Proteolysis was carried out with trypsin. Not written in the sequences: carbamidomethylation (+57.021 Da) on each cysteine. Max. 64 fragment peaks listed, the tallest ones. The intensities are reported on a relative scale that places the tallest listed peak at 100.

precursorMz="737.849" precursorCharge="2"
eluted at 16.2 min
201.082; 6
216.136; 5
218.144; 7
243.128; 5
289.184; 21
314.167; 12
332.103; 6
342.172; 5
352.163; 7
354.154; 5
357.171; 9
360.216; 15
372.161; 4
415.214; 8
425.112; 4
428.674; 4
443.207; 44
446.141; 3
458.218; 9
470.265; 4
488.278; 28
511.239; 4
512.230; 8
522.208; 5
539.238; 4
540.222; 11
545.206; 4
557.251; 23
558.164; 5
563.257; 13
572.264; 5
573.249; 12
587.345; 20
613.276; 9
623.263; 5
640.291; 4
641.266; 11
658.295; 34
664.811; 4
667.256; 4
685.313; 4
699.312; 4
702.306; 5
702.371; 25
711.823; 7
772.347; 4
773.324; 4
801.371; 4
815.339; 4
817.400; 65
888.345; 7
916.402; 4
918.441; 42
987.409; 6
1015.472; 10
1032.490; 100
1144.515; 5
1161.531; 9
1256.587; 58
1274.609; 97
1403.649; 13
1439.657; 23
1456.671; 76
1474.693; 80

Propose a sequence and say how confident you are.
{"AELENTDDVQAAAK": "very strong, 99%"}

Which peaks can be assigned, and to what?
1032.490 y10
1274.609 y12
1474.693 prec
817.400 y8
1256.587 y12-H2O
443.207 b4
918.441 y9
658.295 b6
488.278 y5
702.371 y7
557.251 b5
289.184 y3
587.345 y6
360.216 y4
1403.649 y13
314.167 b3
540.222 b5-NH3
641.266 b6-NH3
1161.531 y11
458.218 int(LENT)
357.171 int(LEN)
415.214 a4
218.144 y2
888.345 b8
332.103 int(TDD)
987.409 b9
201.082 b2
342.172 int(QAAA)
572.264 y11-H2O 2+
640.291 b6-H2O
773.324 b7
539.238 b5-H2O

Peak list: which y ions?
y2, y3, y4, y5, y6, y7, y8, y9, y10, y11, y12 and y13.

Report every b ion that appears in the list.
b2, b3, b4, b5, b6, b7, b8 and b9.

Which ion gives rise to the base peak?
The ion y10 accounts for m/z 1032.490: the last 10 residues (NTDDVQAAAK), charge 1+.